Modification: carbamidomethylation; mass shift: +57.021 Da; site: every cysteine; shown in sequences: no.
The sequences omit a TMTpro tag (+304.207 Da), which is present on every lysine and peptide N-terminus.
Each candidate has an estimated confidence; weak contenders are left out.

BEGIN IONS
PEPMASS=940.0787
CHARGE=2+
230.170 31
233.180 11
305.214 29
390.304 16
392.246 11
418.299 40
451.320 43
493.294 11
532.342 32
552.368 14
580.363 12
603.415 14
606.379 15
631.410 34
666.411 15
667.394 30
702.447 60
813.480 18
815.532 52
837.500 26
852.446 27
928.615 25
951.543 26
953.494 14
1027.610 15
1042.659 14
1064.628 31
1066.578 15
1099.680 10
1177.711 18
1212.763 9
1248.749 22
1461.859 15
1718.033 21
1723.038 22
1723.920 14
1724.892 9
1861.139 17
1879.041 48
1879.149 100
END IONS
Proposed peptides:
1. INVAILNGLSEK (confidence 99%)
Modifications: only the fixed ones
Precursor mass error: -0.4 ppm
Cleavages seen: 11 of 11
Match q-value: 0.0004
Neutral mass: 1878.143 Da
Fragment matches: 451.320 = y1 | 580.363 = y2 | 667.394 = y3 | 837.500 = y5 | 951.543 = y6 | 1064.628 = y7 | 1177.711 = y8 | 1248.749 = y9 | 1461.859 = y11 | 418.299 = b1 | 532.342 = b2 | 631.410 = b3 | 702.447 = b4 | 815.532 = b5 | 928.615 = b6 | 1042.659 = b7 | 1099.680 = b8 | 1212.763 = b9 | 390.304 = a1 | 603.415 = a3 | 1879.149 = prec | 305.214 = intact tag

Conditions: Biological source: Python bivittatus. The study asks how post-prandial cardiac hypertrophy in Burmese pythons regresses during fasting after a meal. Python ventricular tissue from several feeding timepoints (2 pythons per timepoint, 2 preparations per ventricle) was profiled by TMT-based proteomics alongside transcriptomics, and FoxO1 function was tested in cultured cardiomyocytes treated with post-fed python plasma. Conditions of this sample: material: heart ventricle tissue; mixed: pooled feeding timepoints (TMT multiplex). Cleavage enzyme: trypsin. Measured on Q Exactive HF-X. Fragment m/z values are singly charged equivalents where a charge could be assigned, and as recorded otherwise.